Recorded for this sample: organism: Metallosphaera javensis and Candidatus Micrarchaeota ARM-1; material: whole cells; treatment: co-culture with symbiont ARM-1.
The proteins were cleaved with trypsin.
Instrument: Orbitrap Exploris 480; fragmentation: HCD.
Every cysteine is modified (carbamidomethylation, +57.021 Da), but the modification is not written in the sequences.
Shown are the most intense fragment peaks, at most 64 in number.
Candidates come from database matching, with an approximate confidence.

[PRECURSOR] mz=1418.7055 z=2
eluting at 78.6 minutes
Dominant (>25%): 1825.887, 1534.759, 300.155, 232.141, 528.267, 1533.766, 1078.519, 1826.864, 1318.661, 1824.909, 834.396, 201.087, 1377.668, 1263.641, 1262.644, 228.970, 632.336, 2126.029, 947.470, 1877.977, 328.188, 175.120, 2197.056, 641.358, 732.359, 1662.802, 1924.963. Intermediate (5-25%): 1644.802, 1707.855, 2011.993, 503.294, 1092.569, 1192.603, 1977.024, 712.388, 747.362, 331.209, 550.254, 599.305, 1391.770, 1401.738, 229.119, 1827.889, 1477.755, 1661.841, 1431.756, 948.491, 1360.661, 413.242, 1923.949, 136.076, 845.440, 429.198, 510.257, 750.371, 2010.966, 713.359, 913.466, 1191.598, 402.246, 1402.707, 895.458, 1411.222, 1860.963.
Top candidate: AEVIDIANSVYQGVDAIMLSDET[+27.9949]AVGK, probability 85%; else something unlisted, probability 15%
Mods: formylation on T23
Molecular formula: C122H198N30O45S
Monoisotopic mass: 2835.3848 Da
Mass error: +4.1 ppm
Matched intensity: 57%
Observed mass: 2835.396 Da
What each peak is: {"1534.759": "y15 M+1", "300.155": "b3", "528.267": "b5", "1533.766": "y15", "1078.519": "y10", "1318.661": "y25(2+)", "1824.909": "y17", "834.396": "y8", "201.087": "b2", "1377.668": "y13", "1263.641": "y12 M+1", "1262.644": "y12", "632.336": "y6", "947.470": "y9", "328.188": "int. VID", "641.358": "b6", "1924.963": "y18 M+1", "1644.802": "y16-17", "503.294": "y5", "712.388": "b7", "747.362": "y7", "229.119": "int. EV", "1661.841": "y16", "1360.661": "b13", "413.242": "b4", "1923.949": "y18", "136.076": "Y immonium", "429.198": "int. ET[+27.9949]AV", "510.257": "b5-18", "2010.966": "y19", "913.466": "b9", "1191.598": "y11", "895.458": "b9-18"}